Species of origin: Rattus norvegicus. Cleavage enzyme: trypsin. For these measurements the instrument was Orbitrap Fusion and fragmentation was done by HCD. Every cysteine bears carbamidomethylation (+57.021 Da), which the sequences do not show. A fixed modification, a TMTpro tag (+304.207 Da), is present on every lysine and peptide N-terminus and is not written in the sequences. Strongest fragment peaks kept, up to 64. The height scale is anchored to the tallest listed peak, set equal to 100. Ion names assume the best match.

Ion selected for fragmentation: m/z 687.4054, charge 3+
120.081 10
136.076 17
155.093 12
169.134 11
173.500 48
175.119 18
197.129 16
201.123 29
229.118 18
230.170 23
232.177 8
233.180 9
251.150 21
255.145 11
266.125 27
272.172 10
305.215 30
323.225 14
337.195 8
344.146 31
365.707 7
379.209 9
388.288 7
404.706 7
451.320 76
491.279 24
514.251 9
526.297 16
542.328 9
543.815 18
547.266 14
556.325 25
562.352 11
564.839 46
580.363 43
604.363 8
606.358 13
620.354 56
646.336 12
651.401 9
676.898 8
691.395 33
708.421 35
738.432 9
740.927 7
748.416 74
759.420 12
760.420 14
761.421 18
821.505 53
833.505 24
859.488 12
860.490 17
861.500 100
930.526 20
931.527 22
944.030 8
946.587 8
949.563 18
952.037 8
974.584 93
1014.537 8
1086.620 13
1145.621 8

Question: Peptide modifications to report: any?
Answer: None to report.

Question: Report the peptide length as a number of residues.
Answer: 13 residues.

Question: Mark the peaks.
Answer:
y(1) 451.320
y(2) 580.363
y(3) 708.421
y(4) 821.505
y(5) 949.563
y(6) 1086.620
y(6)++ 543.815
b(2) 491.279
b(3) 604.363
b(4) 691.395
b(5) 748.416
b(6) 861.500
b(7) 974.584
b(8)++ 556.325
b(9)++ 620.354
b(10)++ 676.898
b(11)++ 740.927
y(2)-H2O 562.352
a(6) 833.505
a(7) 946.587
internal LS 201.123
internal LH 251.150
internal HQ 266.125
internal LHQ 379.209
whole tag 305.215

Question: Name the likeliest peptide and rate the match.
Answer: GELSGLLHQLQEK (prob. 99%)

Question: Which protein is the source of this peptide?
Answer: Kinectin 1 (Ktn1, A0A8I6A4W2), residues 327 to 339.

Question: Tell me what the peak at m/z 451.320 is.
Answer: That peak, m/z 451.320, is y(1): the last residue (K), charge 1+.

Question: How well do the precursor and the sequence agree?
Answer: Error in ppm: +1.0 (calculated m/z 687.4047).